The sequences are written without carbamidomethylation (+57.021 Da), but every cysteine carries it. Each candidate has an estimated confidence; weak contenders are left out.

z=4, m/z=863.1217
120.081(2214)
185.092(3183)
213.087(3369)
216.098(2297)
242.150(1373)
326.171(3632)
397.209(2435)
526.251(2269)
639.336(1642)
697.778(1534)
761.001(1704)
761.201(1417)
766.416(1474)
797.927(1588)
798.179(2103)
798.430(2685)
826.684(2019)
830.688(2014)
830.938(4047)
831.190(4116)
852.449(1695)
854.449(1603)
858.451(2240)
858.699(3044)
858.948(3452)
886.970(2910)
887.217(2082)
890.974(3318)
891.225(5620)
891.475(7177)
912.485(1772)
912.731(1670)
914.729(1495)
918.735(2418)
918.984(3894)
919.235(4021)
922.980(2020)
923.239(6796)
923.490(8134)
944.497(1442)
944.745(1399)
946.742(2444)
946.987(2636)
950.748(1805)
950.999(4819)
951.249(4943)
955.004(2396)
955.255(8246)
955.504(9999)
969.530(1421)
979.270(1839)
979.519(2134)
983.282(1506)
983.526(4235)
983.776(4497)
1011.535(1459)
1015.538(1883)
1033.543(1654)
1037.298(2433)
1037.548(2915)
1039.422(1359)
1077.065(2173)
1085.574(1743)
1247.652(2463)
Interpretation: DTFASMRDDMHSLGSSAEDTLHSFQSSAGNTF
Probability: 0.60
Observed mass: 3448.458 Da
Fragment annotation: {"120.081": "Imm-F", "697.778": "b12^2+", "1039.422": "b9"}

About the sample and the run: Material from Trichoplusia ni was analysed. Experimental condition: strain: High Five cells; material: purified recombinant human UBR4/KCMF1/CALM1 complex with copurified insect proteins; extract: HisTrap affinity and size-exclusion purification. Digestion enzyme: Asp-N. Data were collected with HCD fragmentation on Orbitrap Exploris 480.